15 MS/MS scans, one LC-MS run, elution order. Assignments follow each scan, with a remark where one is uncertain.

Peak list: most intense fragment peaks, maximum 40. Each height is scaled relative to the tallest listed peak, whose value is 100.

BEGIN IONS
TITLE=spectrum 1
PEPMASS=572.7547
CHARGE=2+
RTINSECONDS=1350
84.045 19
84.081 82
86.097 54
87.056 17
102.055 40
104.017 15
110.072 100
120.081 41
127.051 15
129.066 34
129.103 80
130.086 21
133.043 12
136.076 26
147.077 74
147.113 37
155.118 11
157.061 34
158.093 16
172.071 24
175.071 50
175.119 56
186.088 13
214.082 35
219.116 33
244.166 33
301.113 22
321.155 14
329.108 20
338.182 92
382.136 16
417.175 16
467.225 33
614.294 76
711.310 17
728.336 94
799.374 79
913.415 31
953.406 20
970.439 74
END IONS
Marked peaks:
y(1)	175.119
y(2)	338.182
y(3)	467.225
y(4)	614.294
y(5)	728.336
y(6)	799.374
y(7)	913.415
y(8)	970.439
b(2)	175.071
b(5)	417.175
y(1)-17	158.093
y(2)-17	321.155
y(5)-17	711.310
y(8)-17	953.406
b(2)-18	157.061
b(3)-18	214.082
b(4)-17	329.108
a(2)	147.077
int GN	172.071
int NA	186.088
imm. N	87.056
imm. F	120.081
imm. Y	136.076
Putative peptide: SSGNANFQ(deam)YR, 99%
Residues whose order the peaks leave open: none

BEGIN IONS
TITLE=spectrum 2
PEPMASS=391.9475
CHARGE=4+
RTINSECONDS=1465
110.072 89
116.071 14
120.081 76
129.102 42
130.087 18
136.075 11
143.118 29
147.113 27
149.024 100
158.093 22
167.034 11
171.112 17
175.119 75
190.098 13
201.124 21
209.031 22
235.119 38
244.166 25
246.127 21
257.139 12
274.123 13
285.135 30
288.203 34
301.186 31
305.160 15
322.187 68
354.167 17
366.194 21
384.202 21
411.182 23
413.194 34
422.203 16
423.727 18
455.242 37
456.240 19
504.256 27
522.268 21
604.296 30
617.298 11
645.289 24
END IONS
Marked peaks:
y(1)	175.119
y(2)	322.187
y(4)	522.268
b(2)	274.123
b(3)	411.182
b(5)	645.289
b(7)^2	422.203
y(1)-17	158.093
y(2)-17	305.160
y(4)-18	504.256
b(7)-18^2	413.194
a(2)	246.127
a(5)	617.298
int LS	201.124
int HP	235.119
imm. H	110.072
imm. F	120.081
Putative peptide: VC(pam)HPHPTLSEAFR, 70%

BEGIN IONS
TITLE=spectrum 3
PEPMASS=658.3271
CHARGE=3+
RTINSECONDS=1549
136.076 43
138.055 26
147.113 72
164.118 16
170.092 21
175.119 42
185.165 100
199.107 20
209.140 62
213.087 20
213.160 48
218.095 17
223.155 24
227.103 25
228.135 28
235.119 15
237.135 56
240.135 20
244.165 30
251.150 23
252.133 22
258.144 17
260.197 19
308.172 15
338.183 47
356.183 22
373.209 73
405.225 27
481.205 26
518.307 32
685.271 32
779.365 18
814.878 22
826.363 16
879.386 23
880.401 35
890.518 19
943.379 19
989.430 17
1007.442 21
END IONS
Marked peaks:
y(1)	147.113
y(2)	260.197
y(12)^2	779.365
y(13)^2	814.878
y(14)^2	880.401
b(2)	213.160
a(2)	185.165
Putative peptide: IVMAC(cam)EDEHQLKEEIK as its M+1 isotope, 80%

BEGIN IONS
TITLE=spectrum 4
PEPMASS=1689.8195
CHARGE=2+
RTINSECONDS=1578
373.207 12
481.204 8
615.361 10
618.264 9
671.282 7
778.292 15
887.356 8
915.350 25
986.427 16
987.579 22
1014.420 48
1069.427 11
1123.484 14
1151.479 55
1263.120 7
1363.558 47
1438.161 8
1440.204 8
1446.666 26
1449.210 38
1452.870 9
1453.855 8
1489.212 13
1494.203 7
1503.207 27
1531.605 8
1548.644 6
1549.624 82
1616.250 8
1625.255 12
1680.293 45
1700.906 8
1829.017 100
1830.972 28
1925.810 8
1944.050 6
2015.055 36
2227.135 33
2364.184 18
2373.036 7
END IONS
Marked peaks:
y(3)	373.207
y(9)	987.579
y(17)	1829.017
y(18)	1944.050
y(19)	2015.055
y(21)	2227.135
y(22)	2364.184
y(26)^2	1449.210
b(4)	481.204
b(5)	618.264
b(6)	778.292
b(7)	915.350
b(8)	1014.420
b(9)	1151.479
b(11)	1363.558
b(13)	1549.624
b(16)	1925.810
b(26)^2	1446.666
b(27)^2	1503.207
b(29)^2	1616.250
y(26)-18^2	1440.204
b(13)-18	1531.605
b(21)-18	2373.036
b(26)-17^2	1438.161
b(27)-18^2	1494.203
a(7)	887.356
a(8)	986.427
a(9)	1123.484
precursor-18^2	1680.293
int PPGIHI	615.361
Putative peptide: HVEDHC(cam)HVHPDADGYRPPVATPPGIHIPEK as its M+1 isotope, 90%
Residues whose order the peaks leave open: H1-D4, P10-D11, G14-R16, P17-T21, P22-H26, P28-E29

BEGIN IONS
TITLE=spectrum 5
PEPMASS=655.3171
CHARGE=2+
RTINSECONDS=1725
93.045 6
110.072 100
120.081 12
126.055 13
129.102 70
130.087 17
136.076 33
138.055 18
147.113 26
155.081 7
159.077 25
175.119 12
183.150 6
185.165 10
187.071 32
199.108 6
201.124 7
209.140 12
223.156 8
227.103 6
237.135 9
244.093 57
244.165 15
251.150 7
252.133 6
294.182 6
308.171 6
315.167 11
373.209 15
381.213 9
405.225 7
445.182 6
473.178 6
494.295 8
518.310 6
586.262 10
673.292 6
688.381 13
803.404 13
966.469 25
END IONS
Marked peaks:
y(1)	147.113
y(2)	294.182
y(3)	381.213
y(4)	494.295
y(6)	688.381
y(7)	803.404
y(8)	966.469
b(2)	187.071
b(3)	244.093
y(1)-18	129.102
y(1)-17	130.087
a(2)	159.077
int LS	201.124
int HL-28	223.156
int HL	251.150
int GHL	308.171
int YDGH	473.178
imm. H	110.072
imm. F	120.081
imm. Y	136.076
Putative peptide: DAGVYDGHLSFK as its M+1 isotope, 99%
Residues whose order the peaks leave open: D1-A2, G7-H8

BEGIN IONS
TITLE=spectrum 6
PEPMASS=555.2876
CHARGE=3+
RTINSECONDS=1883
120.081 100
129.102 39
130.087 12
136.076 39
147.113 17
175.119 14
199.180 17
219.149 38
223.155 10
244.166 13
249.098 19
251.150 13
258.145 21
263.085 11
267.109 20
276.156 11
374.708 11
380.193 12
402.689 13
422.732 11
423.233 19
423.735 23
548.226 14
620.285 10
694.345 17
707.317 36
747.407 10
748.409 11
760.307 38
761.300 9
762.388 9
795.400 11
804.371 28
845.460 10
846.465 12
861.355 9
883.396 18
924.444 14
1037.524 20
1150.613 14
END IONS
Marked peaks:
y(1)	147.113
y(2)	276.156
y(6)	795.400
y(7)	924.444
y(8)	1037.524
y(9)	1150.613
y(1)-18	129.102
y(1)-17	130.087
y(2)-18	258.145
a(2)	219.149
int EHL	380.193
imm. F	120.081
Putative peptide: FVEHLLETFRDEK as its M+1 isotope, 99%
Residues whose order the peaks leave open: F1-H4, T8-D11

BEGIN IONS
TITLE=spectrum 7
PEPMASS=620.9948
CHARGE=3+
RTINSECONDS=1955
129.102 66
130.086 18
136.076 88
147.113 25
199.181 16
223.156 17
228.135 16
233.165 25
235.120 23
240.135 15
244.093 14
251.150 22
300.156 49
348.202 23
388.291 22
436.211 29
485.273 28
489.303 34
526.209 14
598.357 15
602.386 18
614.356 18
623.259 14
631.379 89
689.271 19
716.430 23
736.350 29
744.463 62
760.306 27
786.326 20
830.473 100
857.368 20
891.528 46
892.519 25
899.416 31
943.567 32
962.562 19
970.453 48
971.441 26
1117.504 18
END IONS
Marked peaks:
y(1)	147.113
y(3)	388.291
y(5)	631.379
y(6)	744.463
y(7)	891.528
y(8)	962.562
b(3)	348.202
y(1)-18	129.102
y(1)-17	130.086
y(5)-17	614.356
int INEK	485.273
imm. Y	136.076
Putative peptide: LPHLGC(cam)GYAFINEKLK as its M+1 isotope, 90%
Residues whose order the peaks leave open: L1-H3, L4-Y8, N12-E13, K14-L15

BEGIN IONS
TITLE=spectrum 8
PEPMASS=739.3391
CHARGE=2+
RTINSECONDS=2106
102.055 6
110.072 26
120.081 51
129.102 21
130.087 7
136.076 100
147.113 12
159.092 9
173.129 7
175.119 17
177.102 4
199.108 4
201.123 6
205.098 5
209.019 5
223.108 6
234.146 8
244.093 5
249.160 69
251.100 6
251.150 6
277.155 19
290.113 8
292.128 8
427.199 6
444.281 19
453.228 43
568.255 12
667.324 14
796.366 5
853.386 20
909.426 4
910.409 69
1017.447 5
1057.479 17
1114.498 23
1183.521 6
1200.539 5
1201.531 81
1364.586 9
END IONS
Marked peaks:
y(1)	175.119
y(3)	453.228
y(4)	568.255
y(5)	667.324
y(6)	796.366
y(7)	853.386
y(7)^2	427.199
y(8)	910.409
y(9)	1057.479
y(10)	1114.498
y(11)	1201.531
y(12)	1364.586
b(2)	277.155
y(11)-18	1183.521
a(2)	249.160
int GF-28	177.102
int GF	205.098
int GGQ(deam)	244.093
int SGF	292.128
imm. F	120.081
imm. Y	136.076
Putative peptide: IYSGFGGQ(deam)VDFMR, 99%
Residues whose order the peaks leave open: F11-M12

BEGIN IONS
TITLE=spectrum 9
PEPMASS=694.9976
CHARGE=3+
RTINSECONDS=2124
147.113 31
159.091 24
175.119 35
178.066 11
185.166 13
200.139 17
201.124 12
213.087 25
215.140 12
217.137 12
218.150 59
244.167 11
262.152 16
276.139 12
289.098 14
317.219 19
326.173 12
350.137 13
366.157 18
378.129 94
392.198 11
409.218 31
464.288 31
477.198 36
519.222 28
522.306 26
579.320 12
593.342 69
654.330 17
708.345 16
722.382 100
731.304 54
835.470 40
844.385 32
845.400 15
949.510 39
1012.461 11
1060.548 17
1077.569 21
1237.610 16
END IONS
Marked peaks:
y(1)	175.119
y(2)	262.152
y(3)	409.218
y(4)	522.306
y(5)	593.342
y(6)	722.382
y(7)	835.470
y(8)	949.510
y(9)	1077.569
y(10)	1237.610
b(2)	276.139
b(4)	519.222
b(6)	731.304
b(6)^2	366.157
b(7)	844.385
y(3)-17	392.198
y(9)-17	1060.548
int PD	213.087
int C(cam)Q	289.098
int PDI	326.173
Putative peptide: M(ox)KENPDIC(cam)QNLEALFSR as its M+2 isotope, 99%
Residues whose order the peaks leave open: M1-K2, E3-N4, P5-D6

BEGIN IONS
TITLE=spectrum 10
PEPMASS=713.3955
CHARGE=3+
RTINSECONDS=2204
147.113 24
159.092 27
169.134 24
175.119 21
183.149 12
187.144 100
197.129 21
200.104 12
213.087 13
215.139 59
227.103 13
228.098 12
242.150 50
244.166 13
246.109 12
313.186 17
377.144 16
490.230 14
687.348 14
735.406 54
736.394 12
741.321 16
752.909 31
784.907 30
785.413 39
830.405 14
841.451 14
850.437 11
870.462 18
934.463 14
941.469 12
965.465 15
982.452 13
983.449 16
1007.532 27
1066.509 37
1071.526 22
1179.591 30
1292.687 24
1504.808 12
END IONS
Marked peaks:
y(1)	175.119
y(7)	934.463
y(8)	1071.526
y(13)^2	784.907
y(14)^2	841.451
b(2)	215.139
y(7)-64	870.462
y(8)-64	1007.532
y(13)-64	1504.808
y(13)-64^2	752.909
b(2)-18	197.129
a(2)	187.144
y(13)^2 isotope	785.413
Putative peptide: TLLQLPVSTLHQEM(ox)ELLR as its M+1 isotope, 90%
Residues whose order the peaks leave open: T1-L2, L3-Q4, P6-L10, Q12-L17

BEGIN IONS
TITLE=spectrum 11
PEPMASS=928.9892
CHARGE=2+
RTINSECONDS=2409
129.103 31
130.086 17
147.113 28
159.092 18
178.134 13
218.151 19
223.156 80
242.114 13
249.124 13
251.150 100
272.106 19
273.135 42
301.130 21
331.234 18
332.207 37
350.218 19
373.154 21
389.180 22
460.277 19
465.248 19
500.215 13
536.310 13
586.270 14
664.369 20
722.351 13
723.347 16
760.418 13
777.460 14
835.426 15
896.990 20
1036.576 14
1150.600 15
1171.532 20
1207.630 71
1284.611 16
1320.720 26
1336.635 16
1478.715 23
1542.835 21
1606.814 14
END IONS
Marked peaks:
y(1)	147.113
y(2)	218.151
y(3)	331.234
y(4)	460.277
b(2)	251.150
b(3)	350.218
b(4)	465.248
b(6)	722.351
b(7)	835.426
y(1)-18	129.103
y(1)-17	130.086
b(3)-18	332.207
a(2)	223.156
Putative peptide: HLVDQELM(ox)GMLIELAK as its M+1 isotope, 55%; HLVDQELMGM(ox)LIELAK as its M+1 isotope, 45%

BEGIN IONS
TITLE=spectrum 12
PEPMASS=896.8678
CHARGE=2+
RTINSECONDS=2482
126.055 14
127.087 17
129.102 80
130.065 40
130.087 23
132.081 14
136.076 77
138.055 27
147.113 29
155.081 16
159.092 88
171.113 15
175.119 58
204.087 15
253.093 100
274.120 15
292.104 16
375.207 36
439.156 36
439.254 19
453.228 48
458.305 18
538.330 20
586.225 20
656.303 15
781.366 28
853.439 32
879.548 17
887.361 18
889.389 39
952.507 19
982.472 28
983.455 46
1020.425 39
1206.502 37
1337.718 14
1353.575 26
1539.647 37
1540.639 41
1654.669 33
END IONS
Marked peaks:
y(1)	175.119
y(3)	453.228
y(7)	889.389
y(8)	1020.425
y(9)	1206.502
y(10)	1353.575
y(12)	1539.647
y(13)	1654.669
b(2)	253.093
b(4)	439.156
b(5)	586.225
b(3)-18	292.104
precursor-18^2	887.361
imm. W	159.092
y(12) isotope	1540.639
Putative peptide: HDGEFWMSFSDFMR as its M+1 isotope, 99%
Residues whose order the peaks leave open: G3-E4, S8-D11, F12-M13

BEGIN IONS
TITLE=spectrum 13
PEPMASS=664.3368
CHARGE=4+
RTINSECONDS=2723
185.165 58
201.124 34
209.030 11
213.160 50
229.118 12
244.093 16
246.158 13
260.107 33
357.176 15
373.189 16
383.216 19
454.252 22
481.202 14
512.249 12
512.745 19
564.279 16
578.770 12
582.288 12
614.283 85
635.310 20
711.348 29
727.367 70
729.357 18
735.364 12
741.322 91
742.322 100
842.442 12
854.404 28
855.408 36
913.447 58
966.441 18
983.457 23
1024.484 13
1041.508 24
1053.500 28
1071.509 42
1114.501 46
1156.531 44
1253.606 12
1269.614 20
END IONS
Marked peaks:
y(2)	246.158
y(3)	383.216
y(4)	454.252
y(5)	614.283
y(6)	727.367
y(7)	913.447
y(8)	1041.508
y(9)	1156.531
y(9)^2	578.770
y(10)	1269.614
y(10)^2	635.310
y(12)^2	735.364
b(5)	582.288
b(6)	729.357
b(7)	842.442
b(10)	1071.509
y(8)-17	1024.484
y(8)-17^2	512.745
b(5)-18	564.279
b(6)-18	711.348
b(10)-18	1053.500
b(12)-18	1253.606
int IS	201.124
int LD	229.118
int DQ	244.093
int IDQ	357.176
Putative peptide: ETLHTFLDGGISIIDQWIC(cam)AHAR as its M+1 isotope, 99%
Residues whose order the peaks leave open: E1-T5, D8-G10, S12-I13, A22-R23

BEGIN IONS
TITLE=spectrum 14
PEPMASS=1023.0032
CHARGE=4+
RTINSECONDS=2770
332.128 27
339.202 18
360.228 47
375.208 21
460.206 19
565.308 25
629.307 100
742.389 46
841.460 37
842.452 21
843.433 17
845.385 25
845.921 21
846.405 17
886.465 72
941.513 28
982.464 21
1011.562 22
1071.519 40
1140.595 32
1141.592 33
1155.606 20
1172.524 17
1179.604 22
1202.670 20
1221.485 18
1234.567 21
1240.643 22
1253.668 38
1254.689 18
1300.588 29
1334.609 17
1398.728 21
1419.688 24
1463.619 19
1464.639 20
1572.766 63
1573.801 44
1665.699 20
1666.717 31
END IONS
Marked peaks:
y(5)	629.307
y(6)	742.389
y(7)	841.460
y(9)	1011.562
y(10)	1140.595
y(11)	1253.668
y(28)^2	1572.766
b(3)	332.128
b(7)	845.385
b(10)	1172.524
b(11)	1300.588
b(12)	1463.619
b(14)	1665.699
y(5)-64	565.308
y(10) isotope	1141.592
Putative peptide: AMEIDERPTEQYSDIGGLDTQIQELIEAVVLPM(ox)THK as its M+3 isotope, 40%; AMEIDERPTEQYSDIGGLDTQ(deam)IQELIEAVVLPM(ox)THK as its M+2 isotope, 20%; AMEIDERPTEQYSDIGGLDTQIQ(deam)ELIEAVVLPM(ox)THK as its M+2 isotope, 20%

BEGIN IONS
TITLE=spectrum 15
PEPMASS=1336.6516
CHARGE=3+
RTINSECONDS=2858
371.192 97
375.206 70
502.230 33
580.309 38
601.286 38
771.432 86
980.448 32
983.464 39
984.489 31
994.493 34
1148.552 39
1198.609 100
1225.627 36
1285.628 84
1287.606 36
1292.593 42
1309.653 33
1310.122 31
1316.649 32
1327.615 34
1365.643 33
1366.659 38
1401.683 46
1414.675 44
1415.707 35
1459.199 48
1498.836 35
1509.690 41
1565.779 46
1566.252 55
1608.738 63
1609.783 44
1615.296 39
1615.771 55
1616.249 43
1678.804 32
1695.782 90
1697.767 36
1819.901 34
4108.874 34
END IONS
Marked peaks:
y(7)	771.432
y(11)	1198.609
y(12)	1285.628
y(13)	1414.675
y(15)	1608.738
y(16)	1695.782
y(26)^2	1401.683
y(27)^2	1459.199
y(29)^2	1566.252
y(30)^2	1615.771
b(3)	371.192
b(4)	502.230
b(16)-18	1819.901
Putative peptide: LQEMFQVN(deam)VDALTSLFETMISGHESPSNEPIVESAR as its M+1 isotope, 50%; LQEMFQVNVDALTSLFETMISGHESPSNEPIVESAR as its M+2 isotope, 35%

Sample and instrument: Species sampled: Trichuris suis. Proteins were cut into peptides with trypsin. For these measurements the instrument was Q Exactive.